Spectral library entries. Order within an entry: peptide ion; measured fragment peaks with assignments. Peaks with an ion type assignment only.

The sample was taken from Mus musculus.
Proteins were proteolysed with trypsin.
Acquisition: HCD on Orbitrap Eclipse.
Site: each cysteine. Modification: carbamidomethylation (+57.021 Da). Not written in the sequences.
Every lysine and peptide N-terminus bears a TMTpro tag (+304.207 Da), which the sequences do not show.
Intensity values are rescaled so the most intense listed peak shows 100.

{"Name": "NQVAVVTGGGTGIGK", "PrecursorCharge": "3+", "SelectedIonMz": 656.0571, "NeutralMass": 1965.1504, "Mz": [1051.61, 1033.59, 1016.60, 950.56, 932.55, 915.56, 893.54, 836.52, 816.49, 788.49, 779.49, 717.42, 678.45, 646.38, 621.43, 618.39, 547.32, 508.34, 451.32, 419.26, 305.21, 273.12, 216.10, 159.08], "rel": [5, 4, 6, 8, 4, 27, 5, 4, 60, 4, 6, 87, 26, 29, 17, 5, 50, 100, 20, 8, 8, 6, 5, 4], "annotation": ["y9", "y9-H2O", "b7", "y8", "y8-H2O", "b6", "y7", "y6", "b5", "a5", "y5", "b4", "y4", "b3", "y3", "a3", "b2", "y2", "y1", "b1", "intact tag", "TGGG internal", "TGG internal", "TG internal"]}
Confidence: confident

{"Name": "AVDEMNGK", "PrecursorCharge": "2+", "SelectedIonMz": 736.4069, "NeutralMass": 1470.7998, "Mz": [1096.56, 997.49, 964.47, 882.47, 864.46, 850.43, 753.42, 719.39, 691.39, 622.38, 590.35, 508.34, 475.32, 451.32, 447.32, 376.25, 348.26, 305.21], "rel": [17, 24, 28, 24, 9, 28, 21, 63, 17, 36, 90, 44, 34, 36, 10, 100, 37, 68], "annotation": ["y7", "y6", "b6", "y5", "y5-H2O", "b5", "y4", "b4", "a4", "y3", "b3", "y2", "b2", "y1", "a2", "b1", "a1", "intact tag"]}
Confidence: confident

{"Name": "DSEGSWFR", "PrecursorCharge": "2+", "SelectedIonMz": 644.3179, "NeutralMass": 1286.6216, "Mz": [966.45, 938.45, 868.39, 850.38, 780.37, 762.36, 752.37, 693.34, 652.32, 636.32, 508.27, 491.24, 420.24, 322.19, 305.21, 305.16, 175.12, 159.09, 158.09, 120.08], "rel": [4, 7, 100, 6, 30, 12, 8, 12, 45, 9, 6, 7, 15, 6, 7, 16, 46, 31, 11, 16], "annotation": ["b6", "a6", "y7", "y7-H2O", "b5", "b5-H2O", "a5", "b4", "y5", "b3", "y3", "y3-NH3", "b1", "y2", "intact tag", "y2-NH3", "y1", "Imm-W", "y1-NH3", "Imm-F"]}
Confidence: confident